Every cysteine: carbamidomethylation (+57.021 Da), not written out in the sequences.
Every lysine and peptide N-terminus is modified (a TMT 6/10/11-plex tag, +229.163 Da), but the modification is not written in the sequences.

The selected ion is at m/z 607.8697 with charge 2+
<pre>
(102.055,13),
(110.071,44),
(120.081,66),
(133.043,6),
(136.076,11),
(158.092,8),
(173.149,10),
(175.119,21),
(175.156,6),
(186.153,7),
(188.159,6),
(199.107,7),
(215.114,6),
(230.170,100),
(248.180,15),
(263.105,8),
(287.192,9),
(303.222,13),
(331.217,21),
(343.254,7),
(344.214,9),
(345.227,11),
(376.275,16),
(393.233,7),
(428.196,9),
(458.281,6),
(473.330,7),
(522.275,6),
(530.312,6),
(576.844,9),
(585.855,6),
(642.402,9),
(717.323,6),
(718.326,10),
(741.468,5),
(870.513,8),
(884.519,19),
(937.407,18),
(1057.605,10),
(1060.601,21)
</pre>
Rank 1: TPTLVEIGR (99%)
PTMs: only the fixed ones | Monoisotopic mass: 1213.7233 Da | Intensity explained: 40% | Cleavages seen: 5 of 8 | From protein: Albumin (ALB, P35747) | Taxon: Equus caballus | Precursor neutral mass: 1213.725 Da
Fragment matches: {"imm E": 102.055, "y1-NH3": 158.092, "y1": 175.119, "y2-NH3": 215.114, "whole tag": 230.170, "a1": 303.222, "b1": 331.217, "y3": 345.227, "b4": 642.402, "b5": 741.468, "b6": 870.513, "y8": 884.519}

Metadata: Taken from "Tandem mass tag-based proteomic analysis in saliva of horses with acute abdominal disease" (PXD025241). Sample source (organism): Equus caballus. Experimental condition: material: saliva; mixed conditions: acute abdominal disease and healthy horses with pooled internal standard. Enzyme used for proteolysis: trypsin. The instrument was Q Exactive Plus.